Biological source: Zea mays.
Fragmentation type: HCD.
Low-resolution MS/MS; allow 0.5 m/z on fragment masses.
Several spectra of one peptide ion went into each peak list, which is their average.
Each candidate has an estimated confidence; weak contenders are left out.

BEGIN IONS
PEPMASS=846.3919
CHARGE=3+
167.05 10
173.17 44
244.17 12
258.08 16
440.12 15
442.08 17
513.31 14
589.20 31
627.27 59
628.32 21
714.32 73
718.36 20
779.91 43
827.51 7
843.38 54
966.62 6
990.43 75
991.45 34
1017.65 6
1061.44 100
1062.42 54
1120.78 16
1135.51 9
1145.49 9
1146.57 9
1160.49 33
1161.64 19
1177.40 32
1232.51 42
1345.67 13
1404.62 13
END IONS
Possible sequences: {"VTPSTTAMESGADEVAFESPAHFR": "fairly confident"}
Chemical formula: C109H165N29O39S
Calculated monoisotopic mass: 2536.1540 Da
Matched intensity: 69%
Backbone bonds with an ion: 10 of 23
Residues whose order the peaks leave open: V1-T2, T5-A12, D13-E14, P20-R24
Marked peaks:
| m/z | ion |
|---|---|
| 173.17 | a2 |
| 442.08 | y3-NH3 |
| 627.27 | y5 |
| 628.32 | y5 isotope |
| 714.32 | y6 |
| 718.36 | y20+++ |
| 779.91 | y22+++ |
| 843.38 | y7 |
| 990.43 | y8 |
| 991.45 | y8 isotope |
| 1017.65 | y19-H2O++ |
| 1061.44 | y9 |
| 1120.78 | y21++ |
| 1160.49 | y10 |
| 1161.64 | y10 isotope |
| 1404.62 | y12 |